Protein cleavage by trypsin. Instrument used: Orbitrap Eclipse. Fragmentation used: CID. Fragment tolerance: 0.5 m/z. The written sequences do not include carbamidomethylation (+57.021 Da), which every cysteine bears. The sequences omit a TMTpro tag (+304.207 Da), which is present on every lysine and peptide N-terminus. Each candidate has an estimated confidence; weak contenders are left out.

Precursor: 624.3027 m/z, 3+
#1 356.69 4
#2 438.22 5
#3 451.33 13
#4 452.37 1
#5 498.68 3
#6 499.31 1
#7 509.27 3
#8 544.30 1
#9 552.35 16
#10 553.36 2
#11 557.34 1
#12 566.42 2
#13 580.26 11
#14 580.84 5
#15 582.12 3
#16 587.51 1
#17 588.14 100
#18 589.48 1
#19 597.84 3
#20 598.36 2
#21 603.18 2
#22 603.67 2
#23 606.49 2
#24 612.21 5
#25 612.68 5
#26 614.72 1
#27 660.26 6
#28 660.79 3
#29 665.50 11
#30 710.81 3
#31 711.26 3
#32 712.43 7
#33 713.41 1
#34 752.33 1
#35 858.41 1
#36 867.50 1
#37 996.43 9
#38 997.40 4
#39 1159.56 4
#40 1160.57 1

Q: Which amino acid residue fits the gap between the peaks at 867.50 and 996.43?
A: The residue matching the gap of 128.93 is glutamate (E), residue mass 129.04.

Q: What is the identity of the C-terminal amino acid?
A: Lysine, K.

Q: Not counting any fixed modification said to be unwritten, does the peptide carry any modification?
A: The answer is no.

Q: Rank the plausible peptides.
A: TCWDEYCTK (99%)

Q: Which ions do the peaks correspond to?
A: y(3)²⁺ at 356.69, y(4)²⁺ at 438.22, y(1) at 451.33, y(1) M+1 at 452.37, b(5)²⁺ at 498.68, y(2) at 552.35, y(2) M+1 at 553.36, b(2) at 566.42, b(6)²⁺ at 580.26, b(7)²⁺ at 660.26, b(8)²⁺ at 710.81, y(3) at 712.43, y(3) M+1 at 713.41, b(4) at 867.50, b(5) at 996.43, b(5) M+1 at 997.40, b(6) at 1159.56, b(6) M+1 at 1160.57

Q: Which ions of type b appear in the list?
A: b2, b4, b5, b6, b7 and b8.

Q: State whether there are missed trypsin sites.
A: None.

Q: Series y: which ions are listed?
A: y1, y2, y3 and y4.